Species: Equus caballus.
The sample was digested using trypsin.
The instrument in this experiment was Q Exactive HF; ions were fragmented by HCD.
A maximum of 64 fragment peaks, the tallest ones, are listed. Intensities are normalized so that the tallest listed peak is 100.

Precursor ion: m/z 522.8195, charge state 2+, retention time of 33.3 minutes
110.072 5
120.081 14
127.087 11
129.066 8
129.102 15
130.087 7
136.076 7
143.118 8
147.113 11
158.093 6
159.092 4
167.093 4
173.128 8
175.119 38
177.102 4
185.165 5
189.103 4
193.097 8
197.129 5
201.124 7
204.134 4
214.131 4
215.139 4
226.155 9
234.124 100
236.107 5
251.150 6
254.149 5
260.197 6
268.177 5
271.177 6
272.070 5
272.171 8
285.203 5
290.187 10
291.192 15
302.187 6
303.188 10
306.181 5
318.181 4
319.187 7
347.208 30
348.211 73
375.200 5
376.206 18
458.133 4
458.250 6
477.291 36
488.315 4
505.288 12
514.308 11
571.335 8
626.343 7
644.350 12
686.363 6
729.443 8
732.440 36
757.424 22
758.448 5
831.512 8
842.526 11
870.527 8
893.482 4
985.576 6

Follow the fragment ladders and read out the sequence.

Neutral precursor mass: 1043.624 Da, from m/z 522.8195 at charge 2+.

y ions, from the C-terminus, starting at water plus a proton (19.018):
y1 175.119: +156.101 = R
y? 488.315: +313.196 = a gap that this step does not resolve
y? 732.440: +244.125 = tentatively F + P, or L/I + M, order unknown
y? 831.512: +99.072 = V
Final y -> MH+: 213.12 = R with the terminal +57.02

From a start of one proton (1.007), the b ions read from the N-terminal end:
b1 214.131: +213.124 = R with the terminal +57.02
b? 644.350: +430.219 = a gap that this step does not resolve
b? 757.424: +113.074 = L/I
b? 870.527: +113.103 = L/I
Delta mass, final b ion to full peptide (MH+ minus water): 156.09 = R

b 644.350 plus y 488.315 differs from the neutral mass plus two protons by 87.03 = S

Reading, N- to C-terminus: [Carbamidomethyl]-RV(244.125 Da)SLLR (unresolved stretches are given as masses). Any L could be I.

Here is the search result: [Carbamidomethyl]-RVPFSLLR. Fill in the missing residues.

The gap of 244.125 is PF, calculated 244.121.
The whole peptide comes to 1043.624 Da, against 1043.624 measured.

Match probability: 85%
Matched peaks: 175.12 is y1, 488.32 is y4, 732.44 is y6, 831.51 is y7, 214.13 is b1, 644.35 is b5, 757.42 is b6, 870.53 is b7, 158.09 is y1-NH3, 271.18 is y2-NH3, 626.34 is b5-H2O, 285.20 is a2, 729.44 is a6, 842.53 is a7, 514.31 is precursor-NH3 2+, 120.08 is immonium F